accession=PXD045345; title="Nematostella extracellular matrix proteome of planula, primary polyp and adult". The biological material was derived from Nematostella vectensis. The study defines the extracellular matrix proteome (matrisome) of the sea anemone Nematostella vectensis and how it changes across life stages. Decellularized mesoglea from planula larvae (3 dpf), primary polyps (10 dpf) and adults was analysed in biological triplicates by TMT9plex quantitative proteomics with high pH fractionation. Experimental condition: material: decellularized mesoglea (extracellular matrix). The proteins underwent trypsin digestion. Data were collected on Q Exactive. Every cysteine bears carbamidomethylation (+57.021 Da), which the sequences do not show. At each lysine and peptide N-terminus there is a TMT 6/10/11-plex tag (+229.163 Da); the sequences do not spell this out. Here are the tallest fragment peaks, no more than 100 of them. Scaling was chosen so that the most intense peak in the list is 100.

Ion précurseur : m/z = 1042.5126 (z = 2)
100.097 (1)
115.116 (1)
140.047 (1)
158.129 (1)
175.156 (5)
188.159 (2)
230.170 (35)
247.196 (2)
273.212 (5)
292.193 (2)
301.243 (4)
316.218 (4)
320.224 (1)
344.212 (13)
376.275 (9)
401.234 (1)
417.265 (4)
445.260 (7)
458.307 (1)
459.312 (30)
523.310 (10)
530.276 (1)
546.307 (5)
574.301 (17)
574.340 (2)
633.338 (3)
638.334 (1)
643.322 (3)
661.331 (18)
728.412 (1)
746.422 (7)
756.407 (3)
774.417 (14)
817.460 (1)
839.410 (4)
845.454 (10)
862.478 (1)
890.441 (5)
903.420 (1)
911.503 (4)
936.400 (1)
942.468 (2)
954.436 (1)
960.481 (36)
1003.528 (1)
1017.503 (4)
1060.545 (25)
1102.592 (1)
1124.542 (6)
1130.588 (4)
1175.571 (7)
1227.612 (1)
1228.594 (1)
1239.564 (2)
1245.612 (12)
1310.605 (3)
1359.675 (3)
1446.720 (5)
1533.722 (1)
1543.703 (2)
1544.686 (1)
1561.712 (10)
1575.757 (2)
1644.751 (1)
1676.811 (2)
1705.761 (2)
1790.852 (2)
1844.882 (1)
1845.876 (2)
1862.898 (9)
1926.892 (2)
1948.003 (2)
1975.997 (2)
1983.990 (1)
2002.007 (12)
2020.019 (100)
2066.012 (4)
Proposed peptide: NTESIADGLDNSDM[Oxidation]K
Confidence in the match: 99%
Mass error: -1.9 ppm
Backbone bonds with an ion: 13 of 14
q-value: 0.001
From protein: Fibrinogen C-terminal domain-containing protein (NEMVEDRAFT_v1g248548, A7T1U4)
Protein's organism: Nematostella vectensis
Cleavage: one end was not made by the enzyme
Explained peaks:
y1+	376.275
y2+	523.310
y3+	638.334
y5+	839.410
y6+	954.436
y8+	1124.542
y9+	1239.564
y10+	1310.605
b1+	344.212
b2+	445.260
b3+	574.301
b4+	661.331
b5+	774.417
b6+	845.454
b7+	960.481
b8+	1017.503
b9+	1130.588
b10+	1245.612
b13+	1561.712
y2-CH4SO+	459.312
y3-CH4SO+	574.340
y6-CH4SO+	890.441
y7-CH4SO+	1003.528
y8-CH4SO+	1060.545
y9-CH4SO+	1175.571
y12-CH4SO+	1446.720
y13-CH4SO+	1575.757
y14-CH4SO+	1676.811
b4-H2O+	643.322
b5-H2O+	756.407
b7-H2O+	942.468
b10-H2O+	1227.612
b10-NH3+	1228.594
b13-H2O+	1543.703
b13-NH3+	1544.686
b14-CH4SO+	1644.751
a1+	316.218
a2+	417.265
a3+	546.307
a4+	633.338
a5+	746.422
a6+	817.460
a9+	1102.592
a13+	1533.722
tag ion	230.170